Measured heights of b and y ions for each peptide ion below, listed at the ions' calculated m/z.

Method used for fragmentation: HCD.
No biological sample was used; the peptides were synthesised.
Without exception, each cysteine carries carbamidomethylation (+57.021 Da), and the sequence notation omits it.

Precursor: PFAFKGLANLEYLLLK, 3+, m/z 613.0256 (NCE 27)
- 796.974/100 y14^2
- 870.508/63 y15^2
- 778.471/42 y6
- 245.128/40 b2
- 649.428/28 y5
- 761.456/20 y13^2
- 147.113/19 y1
- 260.197/19 y2
- 891.555/16 y7
- 676.356/14 b12^2
- 594.824/13 b11^2
- 316.166/12 b3
- 530.303/11 b10^2
- 1005.598/11 y8
- 416.739/11 b8^2
- 687.921/10 y12^2
- 473.761/10 b9^2
- 373.281/10 y3
- 732.898/10 b13^2
- 1076.635/8 y9
- 832.472/7 b8
- 1246.741/7 y11
- 946.515/7 b9
- 446.281/6 y7^2
- 486.365/5 y4
- 463.234/5 b4
- 381.221/5 b7^2
- 503.303/4 y8^2
- 591.329/3 b5
- 648.350/2 b6
- 1188.641/1 b11
- 845.982/1 b15^2
- 1059.599/1 b10
- 1464.789/1 b13
- 389.739/1 y6^2

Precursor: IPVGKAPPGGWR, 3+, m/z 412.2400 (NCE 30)
- 669.347/100 y6
- 572.294/76 y5
- 335.177/52 y6^2
- 740.384/43 y7
- 463.254/29 y9^2
- 475.241/25 y4
- 512.788/22 y10^2
- 925.500/19 y9
- 561.314/14 y11^2
- 286.651/10 y5^2
- 175.119/9 y1
- 211.144/7 b2
- 868.479/4 y8
- 418.220/3 y3
- 434.743/2 y8^2
- 1024.569/2 y10
- 566.366/1 b6
- 370.696/1 y7^2

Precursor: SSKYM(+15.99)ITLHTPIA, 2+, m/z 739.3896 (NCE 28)
- 300.192/100 y3
- 1178.587/42 b10
- 694.866/31 b12^2
- 589.797/23 b10^2
- 401.239/20 y4
- 466.230/15 b4
- 303.166/13 b3
- 695.874/12 y12^2
- 1077.540/12 b9
- 726.349/11 b6
- 539.273/11 b9^2
- 1175.613/10 y10
- 652.358/9 y11^2
- 638.324/8 b11^2
- 538.298/8 y5
- 1012.550/7 y9
- 203.139/6 y2
- 940.481/6 b8
- 752.430/6 y7
- 613.265/6 b5
- 865.514/5 y8
- 827.397/4 b7
- 175.071/2 b2

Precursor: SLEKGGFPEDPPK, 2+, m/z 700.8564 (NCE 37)
- 341.218/100 y3
- 244.166/36 y2
- 201.123/12 b2
- 943.452/12 y9
- 682.341/12 y6
- 719.372/9 b7
- 1060.495/7 b10
- 147.113/6 y1
- 330.166/4 b3
- 886.430/4 y8
- 572.304/3 b6
- 515.282/3 b5
- 1071.547/3 y10
- 456.245/3 y4
- 945.468/2 b9
- 829.409/1 y7
- 536.277/1 y10^2

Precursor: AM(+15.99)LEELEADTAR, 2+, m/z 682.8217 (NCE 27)
- 1146.564/100 y10
- 219.080/89 b2
- 904.437/66 y8
- 1033.480/62 y9
- 662.310/60 y6
- 775.394/53 y7
- 332.164/37 b3
- 533.268/33 y5
- 461.206/20 b4
- 347.204/16 y3
- 462.231/15 y4
- 590.249/12 b5
- 703.333/6 b6
- 647.303/6 y11^2
- 175.119/6 y1
- 573.786/5 y10^2
- 246.156/4 y2
- 832.376/4 b7
- 903.413/1 b8
- 1018.440/1 b9
- 452.722/1 y8^2

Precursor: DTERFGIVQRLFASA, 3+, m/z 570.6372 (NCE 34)
- 767.412/100 b13^2
- 177.087/65 y2
- 731.894/64 b12^2
- 810.928/55 b14^2
- 658.359/30 b11^2
- 819.400/28 b7
- 601.817/25 b10^2
- 792.436/21 y7
- 706.315/21 b6
- 747.415/13 y13^2
- 891.505/12 y8
- 664.378/8 y6
- 217.082/6 b2
- 248.124/6 y3
- 410.203/6 b7^2
- 797.939/6 y14^2
- 918.468/4 b8
- 353.661/3 b6^2
- 682.893/3 y12^2
- 502.226/3 b4

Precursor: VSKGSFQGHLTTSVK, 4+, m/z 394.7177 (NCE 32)
- 631.330/100 y12^2
- 147.113/66 y1
- 477.253/49 b14^3
- 492.932/46 y14^3
- 535.309/38 y5
- 648.393/33 y6
- 842.473/26 y8
- 622.325/24 b12^2
- 463.921/23 y13^3
- 559.304/23 y10^2
- 434.261/17 y4
- 485.769/17 y9^2
- 333.213/15 y3
- 421.740/15 y8^2
- 393.229/13 y7^2
- 246.181/12 y2
- 602.820/10 y11^2
- 187.108/6 b2
- 785.452/6 y7
- 459.256/5 b5
- 444.230/4 b13^3

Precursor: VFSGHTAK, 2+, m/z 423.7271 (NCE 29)
- 600.310/100 y6
- 147.113/65 y1
- 747.378/60 y7
- 374.193/30 y7^2
- 247.144/21 b2
- 513.278/8 y5
- 319.198/8 y3
- 300.659/6 y6^2
- 456.257/6 y4

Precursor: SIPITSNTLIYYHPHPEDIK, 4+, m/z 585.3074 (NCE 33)
- 260.197/100 y2
- 706.354/96 y11^2
- 201.123/89 b2
- 835.431/89 y7
- 649.812/73 y10^2
- 147.113/53 y1
- 601.319/50 y5
- 568.280/34 y9^2
- 486.749/23 y8^2
- 762.896/19 y12^2
- 713.383/16 b7
- 814.430/16 b8
- 964.481/15 y16^2
- 972.490/13 y8
- 418.219/12 y7^2
- 1298.616/10 y10
- 1135.553/10 y9
- 738.378/9 y6
- 813.420/9 y13^2
- 375.224/7 y3
- 298.176/6 b3
- 433.544/6 y10^3
- 870.441/5 y14^2
- 913.957/5 y15^2
- 504.266/5 y4
- 599.340/5 b6
- 411.260/5 b4

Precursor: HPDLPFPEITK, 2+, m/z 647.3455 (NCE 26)
- 578.816/100 y10^2
- 235.119/90 b2
- 831.461/80 y7
- 1156.625/71 y10
- 1059.572/60 y9
- 248.160/37 y2
- 944.545/35 y8
- 587.340/33 y5
- 463.230/24 b4
- 933.446/23 b8
- 147.113/22 y1
- 707.351/18 b6
- 361.245/15 y3
- 1147.578/11 b10
- 350.146/9 b3
- 472.776/7 y8^2
- 734.408/6 y6
- 467.227/5 b8^2
- 523.769/4 b9^2
- 490.287/3 y4

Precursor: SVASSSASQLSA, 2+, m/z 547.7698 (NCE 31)
- 177.087/100 y2
- 187.108/77 b2
- 805.369/27 b9
- 258.145/25 b3
- 290.171/16 y3
- 918.453/11 b10
- 590.278/9 b7

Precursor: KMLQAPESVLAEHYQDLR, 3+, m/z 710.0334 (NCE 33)
- 778.889/100 y13^2
- 288.203/76 y2
- 694.352/63 y5
- 1031.490/62 y8
- 831.411/61 y6
- 814.407/53 y14^2
- 1144.575/41 y9
- 960.453/39 y7
- 416.209/36 y6^2
- 175.119/31 y1
- 984.518/29 b9
- 531.289/25 y4
- 572.791/21 y9^2
- 572.323/21 b5
- 934.979/21 y16^2
- 665.841/20 y11^2
- 1556.770/20 y13
- 885.450/16 b8
- 260.143/16 b2
- 516.249/13 y8^2
- 1000.499/11 y17^2
- 920.949/11 b16^2
- 878.437/10 y15^2
- 403.230/10 y3
- 1330.675/9 y11
- 717.874/8 b13^2
- 1243.643/7 y10
- 1297.682/7 b12
- 622.325/7 y10^2
- 480.730/6 y7^2
- 798.418/6 b7
- 1097.602/6 b10
- 501.285/6 b4
- 1168.639/6 b11
- 1627.807/5 y14
- 863.435/5 b15^2
- 799.406/5 b14^2
- 443.229/5 b8^2
- 492.763/5 b9^2
- 730.362/5 y12^2
- 1459.718/4 y12
- 549.305/3 b10^2
- 584.823/2 b11^2

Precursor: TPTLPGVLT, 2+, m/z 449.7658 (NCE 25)
- 666.382/100 b7
- 199.108/81 b2
- 413.239/43 b4
- 120.066/32 y1
- 567.314/27 b6
- 797.477/23 y8
- 779.466/20 b8
- 300.155/17 b3
- 233.150/16 y2
- 486.292/4 y5
- 510.292/3 b5

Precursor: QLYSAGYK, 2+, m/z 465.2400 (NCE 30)
- 525.267/100 y5
- 688.330/98 y6
- 438.235/43 y4
- 367.198/35 y3
- 147.113/34 y1
- 310.176/17 y2
- 344.669/11 y6^2
- 801.414/9 y7
- 242.150/7 b2
- 783.367/2 b7
- 405.213/1 b3
- 401.211/1 y7^2